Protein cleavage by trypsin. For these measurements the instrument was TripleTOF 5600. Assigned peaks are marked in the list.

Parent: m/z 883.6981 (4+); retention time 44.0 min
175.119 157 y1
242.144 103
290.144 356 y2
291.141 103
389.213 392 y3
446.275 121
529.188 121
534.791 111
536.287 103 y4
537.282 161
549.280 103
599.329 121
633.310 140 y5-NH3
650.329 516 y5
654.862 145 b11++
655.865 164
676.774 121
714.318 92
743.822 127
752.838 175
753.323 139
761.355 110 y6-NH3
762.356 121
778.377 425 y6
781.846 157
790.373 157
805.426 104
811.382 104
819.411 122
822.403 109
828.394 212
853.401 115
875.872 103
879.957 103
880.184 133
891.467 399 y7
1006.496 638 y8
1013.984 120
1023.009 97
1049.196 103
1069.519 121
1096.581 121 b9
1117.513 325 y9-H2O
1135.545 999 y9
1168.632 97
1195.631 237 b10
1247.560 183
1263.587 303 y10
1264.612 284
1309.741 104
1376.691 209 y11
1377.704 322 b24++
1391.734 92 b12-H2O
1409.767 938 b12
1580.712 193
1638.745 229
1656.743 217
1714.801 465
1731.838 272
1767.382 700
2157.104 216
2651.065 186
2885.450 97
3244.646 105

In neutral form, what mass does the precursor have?
3530.763 Da, calculated as (m/z − 1.00728) × 4.

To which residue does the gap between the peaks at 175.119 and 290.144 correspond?
gap=115.025; residue=aspartate (D); residue mass=115.027

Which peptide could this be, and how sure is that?
DKEERPDLIVLTPTC[Carbamidomethyl]TSSILQEDLQNFVDR (99%)

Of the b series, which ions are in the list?
b9, b10, b11, b12 and b24.